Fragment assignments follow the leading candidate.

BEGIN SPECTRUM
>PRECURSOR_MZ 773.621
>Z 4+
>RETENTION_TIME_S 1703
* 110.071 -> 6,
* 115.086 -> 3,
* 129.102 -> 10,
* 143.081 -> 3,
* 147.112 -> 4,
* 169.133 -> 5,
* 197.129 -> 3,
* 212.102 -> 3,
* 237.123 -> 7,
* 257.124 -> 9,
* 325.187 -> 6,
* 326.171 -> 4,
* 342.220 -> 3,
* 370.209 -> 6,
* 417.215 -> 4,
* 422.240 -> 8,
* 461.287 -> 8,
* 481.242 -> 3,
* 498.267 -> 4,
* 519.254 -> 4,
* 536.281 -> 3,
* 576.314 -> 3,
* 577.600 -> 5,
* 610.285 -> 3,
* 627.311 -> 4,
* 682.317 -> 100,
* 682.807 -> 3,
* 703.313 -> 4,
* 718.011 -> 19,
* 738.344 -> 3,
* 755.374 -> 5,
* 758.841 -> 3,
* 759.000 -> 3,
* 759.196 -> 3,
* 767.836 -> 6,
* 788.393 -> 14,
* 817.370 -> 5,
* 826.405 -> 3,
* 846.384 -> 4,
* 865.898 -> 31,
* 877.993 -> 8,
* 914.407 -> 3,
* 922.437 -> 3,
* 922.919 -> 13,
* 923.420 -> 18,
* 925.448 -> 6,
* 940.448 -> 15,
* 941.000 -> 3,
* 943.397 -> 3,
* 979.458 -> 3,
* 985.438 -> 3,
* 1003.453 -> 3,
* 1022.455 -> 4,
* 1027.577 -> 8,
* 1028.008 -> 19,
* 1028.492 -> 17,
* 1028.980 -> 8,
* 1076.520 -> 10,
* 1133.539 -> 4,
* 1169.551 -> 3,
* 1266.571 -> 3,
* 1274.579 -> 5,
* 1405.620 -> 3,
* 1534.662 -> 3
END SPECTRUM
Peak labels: 865.898 [y_14++], 718.011 [y_18+++], 923.420 [b_10-NH3+], 940.448 [b_10+], 788.393 [y_6+], 922.919 [y_15++], 1076.520 [y_18++], 129.102 [y_1-H2O+], 257.124 [b_3+], 422.240 [int. PPLN], 461.287 [y_3+], 767.836 [y_12++], 370.209 [b_4+], 110.071 [imm(H)], 325.187 [int. PLN], 925.448 [y_7+], 577.600 [y_14+++], 755.374 [b_7+], 817.370 [y_13++], 169.133 [int. PV-CO], 1274.579 [y_10+], 147.112 [y_1+], 498.267 [b_5+], 326.171 [int. PVE], 1133.539 [y_20++], 627.311 [b_6+], 703.313 [y_11++], 576.314 [y_4+], 197.129 [int. PV], 826.405 [b_8+], 1405.620 [y_11+], 143.081 [b_2+], 610.285 [b_6-NH3+], 481.242 [b_5-NH3+], 738.344 [b_7-NH3+], 922.437 [b_10-H2O+], 115.086 [a_2+], 1534.662 [y_12+], 914.407 [y_15-NH3++], 979.458 [y_16++], 212.102 [int. NP]
Candidates: {"AANLQEQAGGPPLNPVEMGYEHPDDWKK": 0.99}
Chemical formula: C136H203N37O44S; Monoisotopic mass: 3090.4505 Da; Explained intensity: 56%; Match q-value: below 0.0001; Protein's organism: Akkermansia muciniphila
Likely co-fragmented peptide: AIPPFPQDYGDATR, charge 2, m/z 774.38; its peaks: 519.254 [y_5+], 682.317 [y_6+], 1022.455 [y_9+], 1266.571 [y_11+]

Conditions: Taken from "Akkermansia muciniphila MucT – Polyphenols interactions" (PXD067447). Species of origin: Akkermansia muciniphila ATCC BAA-835. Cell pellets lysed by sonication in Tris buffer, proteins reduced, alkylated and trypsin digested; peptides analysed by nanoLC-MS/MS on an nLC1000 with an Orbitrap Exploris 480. Sample conditions: strain: MucT (ATCC BAA-835); material: cells; medium: basal medium; treatment: vehicle control; time: 21 h. The proteins underwent trypsin digestion. Measured on Orbitrap Exploris 480 (HCD).